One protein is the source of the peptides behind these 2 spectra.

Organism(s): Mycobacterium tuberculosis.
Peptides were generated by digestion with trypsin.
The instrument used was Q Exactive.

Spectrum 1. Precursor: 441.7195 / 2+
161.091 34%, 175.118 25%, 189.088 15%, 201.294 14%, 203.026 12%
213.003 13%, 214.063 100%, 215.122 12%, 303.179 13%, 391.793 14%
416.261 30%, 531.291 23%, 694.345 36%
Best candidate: TSYDLGAR - 99%
Fragment assignments: 161.091 [a2], 175.118 [y1], 189.088 [b2], 303.179 [y3], 416.261 [y4], 531.291 [y5], 694.345 [y6]

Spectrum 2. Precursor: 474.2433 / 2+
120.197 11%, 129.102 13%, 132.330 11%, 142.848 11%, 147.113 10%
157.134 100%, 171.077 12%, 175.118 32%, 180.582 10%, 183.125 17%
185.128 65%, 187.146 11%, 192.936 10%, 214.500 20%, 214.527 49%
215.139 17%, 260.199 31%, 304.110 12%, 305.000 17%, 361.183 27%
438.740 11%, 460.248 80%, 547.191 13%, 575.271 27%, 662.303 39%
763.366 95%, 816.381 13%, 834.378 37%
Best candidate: LATSDVGER - 99%
Fragment assignments: 157.134 [a2], 175.118 [y1], 185.128 [b2], 304.110 [TSD internal], 361.183 [y3], 460.248 [y4], 575.271 [y5], 662.303 [y6], 763.366 [y7], 816.381 [y8-H2O], 834.378 [y8]

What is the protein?
3-isopropylmalate dehydrogenase (leuB, P9WKK9).

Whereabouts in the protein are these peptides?
TSYDLGAR (33-40), LATSDVGER (323-331).

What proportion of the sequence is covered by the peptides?
17 of 336 amino acid residues (5%).